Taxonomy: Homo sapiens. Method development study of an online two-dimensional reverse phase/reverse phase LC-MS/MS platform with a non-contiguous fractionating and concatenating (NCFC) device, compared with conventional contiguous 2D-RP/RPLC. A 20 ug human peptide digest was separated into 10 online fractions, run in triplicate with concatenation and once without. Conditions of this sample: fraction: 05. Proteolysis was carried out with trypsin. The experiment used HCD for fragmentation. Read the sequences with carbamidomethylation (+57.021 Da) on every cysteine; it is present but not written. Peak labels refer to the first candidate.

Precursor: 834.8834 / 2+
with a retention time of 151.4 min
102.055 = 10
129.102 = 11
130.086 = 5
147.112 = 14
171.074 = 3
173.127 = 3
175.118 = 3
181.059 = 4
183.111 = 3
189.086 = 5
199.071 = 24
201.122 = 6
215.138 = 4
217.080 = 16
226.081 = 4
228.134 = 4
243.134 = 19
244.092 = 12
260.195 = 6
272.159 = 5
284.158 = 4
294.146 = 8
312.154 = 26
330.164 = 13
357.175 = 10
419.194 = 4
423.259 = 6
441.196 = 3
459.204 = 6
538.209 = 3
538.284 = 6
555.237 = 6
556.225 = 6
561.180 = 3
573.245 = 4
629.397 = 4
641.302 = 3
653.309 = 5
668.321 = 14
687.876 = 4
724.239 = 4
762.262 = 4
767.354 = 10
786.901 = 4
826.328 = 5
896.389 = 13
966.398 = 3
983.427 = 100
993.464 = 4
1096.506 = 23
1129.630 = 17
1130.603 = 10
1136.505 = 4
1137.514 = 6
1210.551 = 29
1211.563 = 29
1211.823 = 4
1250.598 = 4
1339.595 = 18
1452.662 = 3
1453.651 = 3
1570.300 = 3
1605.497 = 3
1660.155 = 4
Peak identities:
y1 +K: 147.112
y2 +L: 260.195
y3 +Y: 423.259
y4 +D: 538.284
y5 +D: 653.309
y6 +N: 767.354
y7 +E: 896.389
y8 +S: 983.427
y9 +I: 1096.506
y10 +N: 1210.551
y11 +E: 1339.595
y12 +L: 1452.662
b2 +ES: 217.080
b3 +L: 330.164
b4 +E: 459.204
b5 +N: 573.245
y1-H2O: 129.102
y1-NH3: 130.086
y8-NH3: 966.398
b2-H2O: 199.071
b3-H2O: 312.154
b4-H2O: 441.196
b5-H2O: 555.237
b5-NH3: 556.225
b6-H2O: 668.321
a1: 102.055
a2: 189.086
internal SL-CO: 173.127
internal SL-H2O: 183.111
internal SL: 201.122
internal LE-CO: 215.138
internal EN-H2O: 226.081
internal NI: 228.134
internal LE: 243.134
internal EN: 244.092
internal LEN: 357.175
y10 M+1: 1211.563
Match: ESLENISENDDYLK (confidence 99%)
Formula: C70H109N17O30; Error: -0.2 ppm; Matched intensity: 79%; Cleavages seen: 12 of 13; Protein's organism: Homo sapiens; Precursor neutral mass: 1667.752 Da; Order not shown by the fragments: E1-S2